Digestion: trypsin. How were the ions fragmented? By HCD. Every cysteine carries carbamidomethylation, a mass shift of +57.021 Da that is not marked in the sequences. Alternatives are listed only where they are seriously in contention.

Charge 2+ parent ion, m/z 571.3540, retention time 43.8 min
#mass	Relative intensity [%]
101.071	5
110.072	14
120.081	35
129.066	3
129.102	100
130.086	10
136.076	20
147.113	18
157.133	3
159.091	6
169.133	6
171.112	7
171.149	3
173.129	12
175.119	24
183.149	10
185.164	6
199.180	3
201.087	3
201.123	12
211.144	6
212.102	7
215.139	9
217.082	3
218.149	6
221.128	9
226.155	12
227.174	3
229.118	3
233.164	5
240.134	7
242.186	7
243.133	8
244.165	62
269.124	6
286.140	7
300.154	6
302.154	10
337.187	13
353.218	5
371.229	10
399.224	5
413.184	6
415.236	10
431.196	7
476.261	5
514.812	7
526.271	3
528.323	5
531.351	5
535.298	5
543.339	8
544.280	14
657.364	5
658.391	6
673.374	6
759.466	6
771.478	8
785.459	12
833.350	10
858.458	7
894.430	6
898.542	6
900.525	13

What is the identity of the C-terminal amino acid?
Residue: lysine (K).

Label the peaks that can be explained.
y1-H2O	129.10
y1-NH3	130.09
y1	147.11
y2-H2O	226.16
b2	242.19
y2	244.17
internal ELG	300.15
internal LGM	302.15
b3-H2O	353.22
b3	371.23
internal LGML	415.24
internal ELGM	431.20
y9²⁺	514.81
y6	658.39
y7	771.48
b7	785.46
b8	898.54
y8	900.53

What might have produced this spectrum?
IKELGMLIPK
Confidence: 99%